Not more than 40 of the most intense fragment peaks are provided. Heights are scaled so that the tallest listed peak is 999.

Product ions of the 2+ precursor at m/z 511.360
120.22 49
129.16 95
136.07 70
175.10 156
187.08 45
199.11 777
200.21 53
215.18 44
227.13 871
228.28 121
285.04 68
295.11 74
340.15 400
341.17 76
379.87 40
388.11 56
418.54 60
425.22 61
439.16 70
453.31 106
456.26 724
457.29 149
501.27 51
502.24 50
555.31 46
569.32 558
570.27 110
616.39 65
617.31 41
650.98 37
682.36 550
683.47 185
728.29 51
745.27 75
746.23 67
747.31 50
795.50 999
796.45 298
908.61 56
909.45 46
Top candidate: LLLLLPALR (prob. 0.99)
Elemental formula: C50H92N12O10; Calculated mass: 1020.7059 Da; Bond coverage: 6 of 8; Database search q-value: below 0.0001; Source protein: Nuclear receptor subfamily 2 group E member 1 (Nr2e1, Q64104); Measured neutral mass: 1020.705 Da
Fragment matches:
175.10,y1
456.26,y4
569.32,y5
682.36,y6
795.50,y7
908.61,y8
227.13,b2
340.15,b3
453.31,b4
439.16,y4-NH3
199.11,a2
457.29,y4 isotope
570.27,y5 isotope
683.47,y6 isotope
796.45,y7 isotope

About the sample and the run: The peptides come from proteins digested with trypsin. The fragmentation method was HCD, and the measurements were made on Orbitrap Fusion. MS2 resolution: low (0.5 m/z tolerance).